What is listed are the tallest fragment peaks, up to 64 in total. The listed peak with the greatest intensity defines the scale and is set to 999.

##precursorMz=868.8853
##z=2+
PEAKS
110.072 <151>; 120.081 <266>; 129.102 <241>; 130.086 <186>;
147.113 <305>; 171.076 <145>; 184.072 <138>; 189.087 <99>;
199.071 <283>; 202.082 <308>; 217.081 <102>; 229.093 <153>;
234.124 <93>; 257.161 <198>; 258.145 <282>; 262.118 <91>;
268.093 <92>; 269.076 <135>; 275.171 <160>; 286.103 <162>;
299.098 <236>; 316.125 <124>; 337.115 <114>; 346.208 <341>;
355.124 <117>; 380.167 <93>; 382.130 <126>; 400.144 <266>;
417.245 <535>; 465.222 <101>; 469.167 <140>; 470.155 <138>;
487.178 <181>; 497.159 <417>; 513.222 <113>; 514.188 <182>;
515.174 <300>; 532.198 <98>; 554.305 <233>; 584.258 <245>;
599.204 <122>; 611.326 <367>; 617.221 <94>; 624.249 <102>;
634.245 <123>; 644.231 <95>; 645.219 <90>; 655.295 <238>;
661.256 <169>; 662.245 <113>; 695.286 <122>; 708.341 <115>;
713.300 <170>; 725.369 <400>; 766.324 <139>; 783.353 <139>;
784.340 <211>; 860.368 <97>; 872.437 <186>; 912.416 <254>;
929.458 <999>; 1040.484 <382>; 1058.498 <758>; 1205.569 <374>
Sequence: ESSNNFEGFNGHAAQK
How sure: high, 99%
Calculated mass: 1735.7550 Da
Share of listed intensity explained: 69%
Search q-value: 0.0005
Stretches of unproven order: E1-S2, S3-N5
Fragment ions:
m/z 147.113: y1+
m/z 275.171: y2+
m/z 346.208: y3+
m/z 417.245: y4+
m/z 554.305: y5+
m/z 611.326: y6+
m/z 725.369: y7+
m/z 872.437: y8+
m/z 929.458: y9+
m/z 1058.498: y10+
m/z 1205.569: y11+
m/z 217.081: b2+
m/z 532.198: b5+
m/z 129.102: y1-H2O+
m/z 130.086: y1-NH3+
m/z 257.161: y2-H2O+
m/z 258.145: y2-NH3+
m/z 708.341: y7-NH3+
m/z 1040.484: y10-H2O+
m/z 199.071: b2-H2O+
m/z 286.103: b3-H2O+
m/z 400.144: b4-H2O+
m/z 514.188: b5-H2O+
m/z 515.174: b5-NH3+
m/z 661.256: b6-H2O+
m/z 662.245: b6-NH3+
m/z 189.087: a2+
m/z 860.368: precursor-NH3++
m/z 184.072: internal SN-H2O
m/z 202.082: internal SN
m/z 229.093: internal NN
m/z 234.124: internal NF-CO
m/z 262.118: internal NF
m/z 316.125: internal SNN
m/z 380.167: internal NGHA
m/z 110.072: imm(H)
m/z 120.081: imm(F)

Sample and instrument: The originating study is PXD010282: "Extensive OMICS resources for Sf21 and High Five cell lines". The study's record names Spodoptera frugiperda and Trichoplusia ni. Sample conditions: strain: Sf21; material: cells; extract: tryptic peptides, high pH reversed-phase prefractionated; method: MaxQuant Andromeda peak list, HCD FTMS. The peptides come from proteins digested with trypsin. These are deconvoluted peaks, so an ion of higher charge, the precursor included, can appear at its 1+ m/z.